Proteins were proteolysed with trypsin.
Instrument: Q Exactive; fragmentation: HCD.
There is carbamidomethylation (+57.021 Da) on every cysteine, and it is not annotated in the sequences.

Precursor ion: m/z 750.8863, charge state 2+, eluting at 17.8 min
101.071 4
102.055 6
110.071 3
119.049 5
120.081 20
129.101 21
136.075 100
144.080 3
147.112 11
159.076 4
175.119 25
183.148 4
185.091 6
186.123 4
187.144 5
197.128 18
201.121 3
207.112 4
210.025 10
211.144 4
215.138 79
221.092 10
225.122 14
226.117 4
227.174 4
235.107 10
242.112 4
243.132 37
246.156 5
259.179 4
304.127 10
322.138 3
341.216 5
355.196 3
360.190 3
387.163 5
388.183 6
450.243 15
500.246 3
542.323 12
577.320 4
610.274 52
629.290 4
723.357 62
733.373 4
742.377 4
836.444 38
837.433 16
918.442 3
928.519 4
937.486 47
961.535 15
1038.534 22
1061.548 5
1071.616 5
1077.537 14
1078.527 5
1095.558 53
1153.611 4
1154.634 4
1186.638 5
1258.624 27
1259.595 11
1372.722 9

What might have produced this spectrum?
ELYGTTLICGFAR
Chance of being right: 90%

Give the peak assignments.
imm(Y) = 136.075; a2 = 215.138; y6 = 723.357; y10 = 1095.558; y5 = 610.274; y8 = 937.486; y7 = 836.444; b2 = 243.132; y11 = 1258.624; y1 = 175.119; y9 = 1038.534; imm(F) = 120.081; y4 = 450.243; b2-H2O = 225.122; y10-H2O = 1077.537; int(YGT-H2O) = 304.127; int(YG) = 221.092; a1 = 102.055; b3-H2O = 388.183; y10-NH3 = 1078.527; y2 = 246.156; int(LI) = 227.174; int(GT) = 159.076; int(YGT) = 322.138